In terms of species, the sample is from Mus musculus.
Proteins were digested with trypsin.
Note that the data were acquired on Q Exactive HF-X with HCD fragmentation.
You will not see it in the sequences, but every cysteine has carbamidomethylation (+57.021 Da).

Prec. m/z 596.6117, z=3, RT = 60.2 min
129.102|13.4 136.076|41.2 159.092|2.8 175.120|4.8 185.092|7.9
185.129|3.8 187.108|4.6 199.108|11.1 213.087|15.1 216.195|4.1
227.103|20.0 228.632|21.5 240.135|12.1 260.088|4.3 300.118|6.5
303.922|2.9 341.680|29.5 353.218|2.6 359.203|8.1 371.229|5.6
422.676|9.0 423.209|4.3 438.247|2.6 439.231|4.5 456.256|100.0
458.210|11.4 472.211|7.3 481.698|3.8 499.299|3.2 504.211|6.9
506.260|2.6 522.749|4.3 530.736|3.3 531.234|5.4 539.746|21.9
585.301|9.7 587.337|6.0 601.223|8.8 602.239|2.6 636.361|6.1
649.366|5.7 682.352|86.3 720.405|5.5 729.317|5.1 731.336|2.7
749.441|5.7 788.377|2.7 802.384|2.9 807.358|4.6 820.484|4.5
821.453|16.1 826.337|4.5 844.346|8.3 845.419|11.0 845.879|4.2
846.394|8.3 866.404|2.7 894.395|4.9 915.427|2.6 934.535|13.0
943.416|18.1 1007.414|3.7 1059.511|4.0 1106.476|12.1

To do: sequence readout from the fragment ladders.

Precursor neutral mass is 1786.813 Da (m/z 596.6117, charge state 3+).

From a start of water plus a proton (19.018), the y ions read from the C-terminal end:
y1 175.120: +156.102 = R
y3 359.203: +184.083 = maybe P + S; order not shown
y4 456.256: +97.053 = P
y5 585.301: +129.045 = E
y6 682.352: +97.051 = P
y7 845.419: +163.067 = Y
y9 1059.511: +214.092 = maybe D + V; order not shown
From the last y ion up to MH+: 728.31 = a stretch of undetermined residues

b ions, from the N-terminus, starting at a proton (1.007):
b2 213.087: +212.080 = maybe D + P; order not shown
b3 300.118: +87.031 = S
b5 601.223: +301.105 = maybe D + W; order not shown
b6 729.317: +128.094 = K
b7 844.346: +115.029 = D
b8 943.416: +99.070 = V
b9 1106.476: +163.060 = Y

Sequence with mass gaps: [212.080 Da]S[301.105 Da]KDVYPEP[184.083 Da]R.

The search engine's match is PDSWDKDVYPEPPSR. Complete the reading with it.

212.080: PD, 212.080 by calculation
301.105: WD, 301.106 by calculation
184.083: PS, 184.085 by calculation
Peptide mass: 1786.816 Da (calculated).

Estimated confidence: high, 99%
Ions assigned:
- 136.076: imm(Y)
- 159.092: imm(W)
- 175.120: y1
- 185.092: a2
- 199.108: int PE-CO
- 213.087: b2
- 227.103: int PE
- 228.632: y4^2
- 300.118: b3
- 341.680: y6^2
- 359.203: y3
- 422.676: b7^2
- 423.209: y7^2
- 438.247: y4-H2O
- 439.231: y4-NH3
- 456.256: y4
- 472.211: b8^2
- 506.260: int KDVY
- 585.301: y5
- 601.223: b5
- 682.352: y6
- 729.317: b6
- 788.377: y13^2
- 807.358: b14^2
- 826.337: b7-H2O
- 844.346: b7
- 845.419: y7
- 845.879: y14^2
- 943.416: b8
- 1059.511: y9
- 1106.476: b9